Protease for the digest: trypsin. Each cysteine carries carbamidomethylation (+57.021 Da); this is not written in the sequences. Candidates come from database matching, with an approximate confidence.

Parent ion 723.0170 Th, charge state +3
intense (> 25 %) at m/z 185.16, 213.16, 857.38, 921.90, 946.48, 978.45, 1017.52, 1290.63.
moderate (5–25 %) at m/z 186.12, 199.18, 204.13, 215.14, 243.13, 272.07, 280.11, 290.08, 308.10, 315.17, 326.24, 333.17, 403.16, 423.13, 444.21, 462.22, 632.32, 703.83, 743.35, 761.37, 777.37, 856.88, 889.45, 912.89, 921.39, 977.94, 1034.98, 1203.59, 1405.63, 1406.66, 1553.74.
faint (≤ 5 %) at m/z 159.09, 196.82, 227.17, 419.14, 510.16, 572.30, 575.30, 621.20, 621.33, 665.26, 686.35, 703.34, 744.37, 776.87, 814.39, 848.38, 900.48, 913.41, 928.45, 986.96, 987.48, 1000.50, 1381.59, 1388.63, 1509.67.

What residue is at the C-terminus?
Lysine [K].

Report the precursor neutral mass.
With 1.00728 as the proton mass, (m/z − 1.00728) × 3 = 2166.029 Da.

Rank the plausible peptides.
VLLECFDSWAGKEGLEEGK - 0.99

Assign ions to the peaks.
m/z 185.16: a2
m/z 213.16: b2
m/z 946.48: y9
m/z 1017.52: y10
m/z 1290.63: y12
m/z 204.13: y2
m/z 761.37: y7
m/z 632.32: y6
m/z 1203.59: y11
m/z 1406.66: b12
m/z 333.17: y3
m/z 215.14: internal LE-CO
m/z 243.13: internal LE
m/z 423.13: internal CFD
m/z 444.21: y4-H2O
m/z 856.88: y15 2+
m/z 977.94: y17 2+
m/z 462.22: y4
m/z 1405.63: y13
m/z 199.18: internal LL-CO
m/z 912.89: y16-NH3 2+
m/z 403.16: internal LEC
m/z 315.17: y3-H2O
m/z 280.11: internal CF-CO
m/z 921.39: y16 2+
m/z 272.07: internal EC-H2O
m/z 743.35: y7-H2O
m/z 290.08: internal EC
m/z 703.83: b12 2+
m/z 326.24: b3
m/z 186.12: y2-H2O
m/z 889.45: y8
m/z 308.10: internal CF
m/z 703.34: y13 2+
m/z 575.30: y5
m/z 776.87: y14 2+
m/z 227.17: internal LL
m/z 159.09: imm. W
m/z 1000.50: y10-NH3
m/z 510.16: internal CFDS
m/z 1388.63: y13-NH3
m/z 848.38: y15-NH3 2+
m/z 744.37: b6-H2O

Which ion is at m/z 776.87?
The peak at m/z 776.87 is assigned to y14 2+, which represents the last 14 residues (FDSWAGKEGLEEGK), charge 2+.

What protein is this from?
7alpha-cephem-methoxylase P8 chain (SMACR_02342, A0A8S8ZXA4), residues 250 to 268.

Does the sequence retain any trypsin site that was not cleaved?
Cleavage did not occur after K12; the total is 1.

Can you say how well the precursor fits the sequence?
Error in ppm: -0.5 (calculated m/z 723.0174).